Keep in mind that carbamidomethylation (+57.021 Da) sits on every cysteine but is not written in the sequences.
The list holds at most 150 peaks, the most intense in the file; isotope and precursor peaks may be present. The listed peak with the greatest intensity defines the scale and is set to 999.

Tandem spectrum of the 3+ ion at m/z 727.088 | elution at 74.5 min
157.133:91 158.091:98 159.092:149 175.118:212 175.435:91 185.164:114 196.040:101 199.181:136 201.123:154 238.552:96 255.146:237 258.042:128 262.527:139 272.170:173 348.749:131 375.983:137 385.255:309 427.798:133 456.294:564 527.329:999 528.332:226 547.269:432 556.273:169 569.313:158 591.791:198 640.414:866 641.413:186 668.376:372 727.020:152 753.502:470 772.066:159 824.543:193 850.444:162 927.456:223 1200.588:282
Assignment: LLPPLGGFVGSDTTALLAALPR 90%
Formula: C101H167N25O28
Bonds covered: 8 of 21
Protein match: 2Fe-2S iron-sulfur cluster binding domain protein (HMP0721_0342, E6MEA9)
Species: Pseudoramibacter alactolyticus
Neutral mass: 2178.242 Da
Order taken from the database: L1-T14
Ions assigned: 175.118 -> y1, 272.170 -> y2, 385.255 -> y3, 456.294 -> y4, 527.329 -> y5, 640.414 -> y6, 753.502 -> y7, 824.543 -> y8, 158.091 -> y1-NH3, 255.146 -> y2-NH3, 199.181 -> a2, 528.332 -> y5 isotope, 641.413 -> y6 isotope

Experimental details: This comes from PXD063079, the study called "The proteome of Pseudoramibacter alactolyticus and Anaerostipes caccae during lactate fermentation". The study covers Anaerostipes caccae and Pseudoramibacter alactolyticus. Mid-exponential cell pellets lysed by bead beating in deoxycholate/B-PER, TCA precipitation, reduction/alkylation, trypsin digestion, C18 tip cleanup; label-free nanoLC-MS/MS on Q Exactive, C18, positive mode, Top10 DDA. Experimental condition: material: cells; time: mid-exponential phase. Proteolytic enzyme: trypsin. The spectra come from Q Exactive, and fragmentation was by HCD.